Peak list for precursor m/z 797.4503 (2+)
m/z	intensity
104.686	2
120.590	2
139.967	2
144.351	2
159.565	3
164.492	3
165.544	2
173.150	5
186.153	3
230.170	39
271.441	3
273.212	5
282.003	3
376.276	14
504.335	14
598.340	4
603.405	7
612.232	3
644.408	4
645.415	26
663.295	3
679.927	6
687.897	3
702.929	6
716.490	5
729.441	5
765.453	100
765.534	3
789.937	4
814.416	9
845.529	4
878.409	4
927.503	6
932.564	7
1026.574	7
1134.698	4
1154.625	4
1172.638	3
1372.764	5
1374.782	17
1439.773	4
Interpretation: (+42.01)-M(+15.99)DK(+229.16)SELVQK(+229.16)
Confidence in the match: 99%
Alternatives: none found
Intensity explained: 73%
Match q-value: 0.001
Observed mass: 1592.886 Da
Stretches of unproven order: none
Identified fragments:
230.170 → tag ion
376.276 → y1
504.335 → y2
598.340 → b3-64
603.405 → y3
645.415 → y7(2+)
702.929 → y8(2+)
716.490 → y4
765.453 → parent-64(2+)
814.416 → b5-64
845.529 → y5
878.409 → b5
927.503 → b6-64
932.564 → y6
1026.574 → b7-64
1154.625 → b8-64

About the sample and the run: Biological source: Canis lupus familiaris. Experimental condition: strain: MDCK-II. Digestion: trypsin. The experiment used Orbitrap Fusion Lumos as its mass spectrometer.